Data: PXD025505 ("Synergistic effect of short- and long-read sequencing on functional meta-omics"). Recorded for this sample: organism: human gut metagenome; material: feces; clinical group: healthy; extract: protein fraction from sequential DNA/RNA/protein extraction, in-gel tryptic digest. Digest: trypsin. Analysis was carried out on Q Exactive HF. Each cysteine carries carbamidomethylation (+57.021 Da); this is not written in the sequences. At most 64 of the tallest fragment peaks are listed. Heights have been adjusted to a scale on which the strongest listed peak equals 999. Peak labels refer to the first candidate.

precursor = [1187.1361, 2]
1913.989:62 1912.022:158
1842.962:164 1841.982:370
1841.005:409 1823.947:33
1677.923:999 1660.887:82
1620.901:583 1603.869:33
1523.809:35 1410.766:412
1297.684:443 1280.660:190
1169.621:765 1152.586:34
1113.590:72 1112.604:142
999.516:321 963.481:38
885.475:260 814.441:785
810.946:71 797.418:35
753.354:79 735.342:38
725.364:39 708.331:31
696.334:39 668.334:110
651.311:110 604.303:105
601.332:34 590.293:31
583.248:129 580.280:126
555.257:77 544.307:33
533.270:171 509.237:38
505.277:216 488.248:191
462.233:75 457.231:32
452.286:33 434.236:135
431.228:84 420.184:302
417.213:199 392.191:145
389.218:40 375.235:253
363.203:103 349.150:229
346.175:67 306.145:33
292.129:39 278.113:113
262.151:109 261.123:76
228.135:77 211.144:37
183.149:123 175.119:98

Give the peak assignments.
y16: 1677.923
y7: 814.441
y11: 1169.621
y15: 1620.901
y12: 1297.684
y13: 1410.766
y17: 1841.005
y9: 999.516
y8: 885.475
y3: 375.235
internal GGYA: 349.150
a6: 505.277
y12-NH3: 1280.660
b6: 533.270
y18: 1912.022
y10: 1112.604
a5: 434.236
internal PI-CO: 183.149
internal GGY: 278.113
a7: 668.334
y2: 262.151
y5: 604.303
y1: 175.119
internal YGPI: 431.228
y16-NH3: 1660.887
b8: 753.354
b3: 228.135
b5: 462.233
y15++: 810.946
internal GYA: 292.129
a8: 725.364
b7: 696.334
b10: 963.481
b8-H2O: 735.342
internal PI: 211.144
y7-NH3: 797.418
y11-NH3: 1152.586
internal PILQ: 452.286
internal YAA: 306.145
y17-NH3: 1823.947
y15-NH3: 1603.869

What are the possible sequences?
#1 LGGYAAYGPILQGLNAPINDLSR (0.99)

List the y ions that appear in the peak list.
y1, y2, y3, y5, y7, y8, y9, y10, y11, y12, y13, y15, y16, y17 and y18.

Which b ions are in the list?
b3, b5, b6, b7, b8 and b10.

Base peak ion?
m/z 1677.923 represents y16, namely the last 16 residues (GPILQGLNAPINDLSR), charge 1+.

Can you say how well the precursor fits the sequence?
Theory gives m/z 1187.1317; the error is then +3.7 ppm.